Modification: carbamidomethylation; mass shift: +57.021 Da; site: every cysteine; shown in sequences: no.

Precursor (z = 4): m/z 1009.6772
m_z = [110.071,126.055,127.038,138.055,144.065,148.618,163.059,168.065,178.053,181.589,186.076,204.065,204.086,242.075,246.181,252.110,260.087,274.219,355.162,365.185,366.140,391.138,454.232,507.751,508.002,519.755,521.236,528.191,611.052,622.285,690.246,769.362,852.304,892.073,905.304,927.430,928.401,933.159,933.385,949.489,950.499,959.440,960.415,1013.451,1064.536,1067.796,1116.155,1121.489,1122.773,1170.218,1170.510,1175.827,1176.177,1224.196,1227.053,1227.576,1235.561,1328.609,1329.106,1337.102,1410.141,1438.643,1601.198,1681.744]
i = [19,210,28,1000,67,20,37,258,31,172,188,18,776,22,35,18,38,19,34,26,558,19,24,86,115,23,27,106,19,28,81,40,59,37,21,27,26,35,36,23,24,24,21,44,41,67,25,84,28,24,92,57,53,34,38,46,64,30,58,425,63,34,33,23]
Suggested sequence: DGSIVIHNLDYSDN(HexNAc3Hex5Fuc1)GTFTCDVK
Probability correct: 90%
Modifications: an N-glycan of composition HexNAc3Hex5Fuc1 on N14
Calculated mass: 4034.6720 Da
Mass error: +1.9 ppm
Bond coverage: 7 of 21
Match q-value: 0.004
Source protein: Myelin protein P0 (MPZ, P25189)
Location: 109-130
Protein's organism: Homo sapiens
Order taken from the database: D1-S3, I4-D10, Y11-N14, G15-T16, C19-D20, V21-K22
Interpreted peaks: imm H at 110.071, ox HexNAc fragment at 138.055, ox HexNAc fragment at 144.065, ox HexNAc-2H2O at 168.065, ox HexNAc-H2O at 186.076, ox HexNAc at 204.086, b3-18 at 242.075, y2 at 246.181, HN internal at 252.110, b3 at 260.087, b4-18 at 355.162, ox HexHexNAc at 366.140, b5-18 at 454.232, y4 at 521.236, ox Hex2HexNAc at 528.191, y5 at 622.285, y6 at 769.362, y8 at 927.430, Y2^3+ at 959.440, Y3^3+ at 1013.451, b10 at 1064.536, Y5^3+ at 1121.489, Y0^2+ at 1235.561, Y1^2+ at 1337.102, Y1+Fuc^2+ at 1410.141, Y2^2+ at 1438.643

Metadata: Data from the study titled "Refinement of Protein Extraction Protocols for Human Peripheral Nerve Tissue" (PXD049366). The sample material stems from Homo sapiens. The sample: material: sural nerve tissue, fresh frozen; extract: RIPA buffer then 8 M urea, Bullet Blender; dose: 600 µg tissue. Enzyme: trypsin. How were the spectra acquired? On Orbitrap Eclipse, using HCD.